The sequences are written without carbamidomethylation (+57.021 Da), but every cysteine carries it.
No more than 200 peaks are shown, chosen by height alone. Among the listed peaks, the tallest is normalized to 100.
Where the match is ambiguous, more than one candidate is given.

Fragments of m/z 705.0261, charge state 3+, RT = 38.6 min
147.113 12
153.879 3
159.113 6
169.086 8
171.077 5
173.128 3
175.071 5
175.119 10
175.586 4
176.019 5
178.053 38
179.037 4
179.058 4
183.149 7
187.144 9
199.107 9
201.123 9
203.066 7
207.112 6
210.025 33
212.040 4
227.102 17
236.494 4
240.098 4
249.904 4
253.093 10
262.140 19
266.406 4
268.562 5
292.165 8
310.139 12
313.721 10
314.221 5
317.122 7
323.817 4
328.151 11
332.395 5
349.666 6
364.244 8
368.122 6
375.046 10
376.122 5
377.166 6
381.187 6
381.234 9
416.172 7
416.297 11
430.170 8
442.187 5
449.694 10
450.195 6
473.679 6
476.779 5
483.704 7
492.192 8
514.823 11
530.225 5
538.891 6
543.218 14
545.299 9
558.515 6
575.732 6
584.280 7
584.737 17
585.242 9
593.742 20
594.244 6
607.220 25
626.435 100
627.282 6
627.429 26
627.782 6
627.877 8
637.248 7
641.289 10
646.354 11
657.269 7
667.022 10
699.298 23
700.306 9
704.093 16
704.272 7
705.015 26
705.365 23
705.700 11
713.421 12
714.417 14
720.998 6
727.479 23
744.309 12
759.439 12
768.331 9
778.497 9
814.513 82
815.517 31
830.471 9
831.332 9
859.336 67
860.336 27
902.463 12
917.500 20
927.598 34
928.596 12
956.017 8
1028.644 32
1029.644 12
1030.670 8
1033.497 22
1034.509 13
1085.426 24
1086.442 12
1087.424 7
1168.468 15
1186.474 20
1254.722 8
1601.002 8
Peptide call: DSPRQDCPETLSTPIKLR - 0.99
PTMs: only the fixed ones; Formula: C88H149N27O31S; Theoretical neutral mass: 2112.0634 Da; Precursor error: -3.3 ppm; Matched intensity: 51%; Bond coverage: 11 of 17; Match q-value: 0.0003; Neutral mass: 2112.056 Da; Stretches of unproven order: D1-S2, P3-Q5, P8-E9, P14-I15, K16-L17
Fragment annotation: 175.119: y1 | 416.297: y3 | 626.435: y5 | 313.721: y5(2+) | 727.479: y6 | 364.244: y6(2+) | 814.513: y7 | 927.598: y8 | 1028.644: y9 | 514.823: y9(2+) | 1254.722: y11 | 627.877: y11(2+) | 956.017: y16(2+) | 203.066: b2 | 584.280: b5 | 699.298: b6 | 859.336: b7 | 430.170: b7(2+) | 1085.426: b9 | 543.218: b9(2+) | 1186.474: b10 | 593.742: b10(2+) | 1168.468: b10-18 | 584.737: b10-18(2+) | 641.289: b11-18(2+) | 175.071: a2 | 173.128: internal LS-28 | 199.107: internal TP | 201.123: internal LS | 227.102: internal PE | 310.139: internal PET-18 | 328.151: internal PET | 314.221: y5(2+) isotope | 585.242: b10-18(2+) isotope | 594.244: b10(2+) isotope | 700.306: b6 isotope | 815.517: y7 isotope | 860.336: b7 isotope | 928.596: y8 isotope | 1029.644: y9 isotope

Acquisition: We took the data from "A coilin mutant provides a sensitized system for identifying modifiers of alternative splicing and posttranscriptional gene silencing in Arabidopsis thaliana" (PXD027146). Taxon: Arabidopsis thaliana. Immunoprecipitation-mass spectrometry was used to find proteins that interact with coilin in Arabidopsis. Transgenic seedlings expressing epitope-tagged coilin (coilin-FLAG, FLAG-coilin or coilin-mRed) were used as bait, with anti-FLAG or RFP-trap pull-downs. Conditions of this sample: strain: Col-0; material: seedlings; time: 2 weeks old. The digesting enzyme was trypsin. MS/MS on Q Exactive, fragmentation by HCD.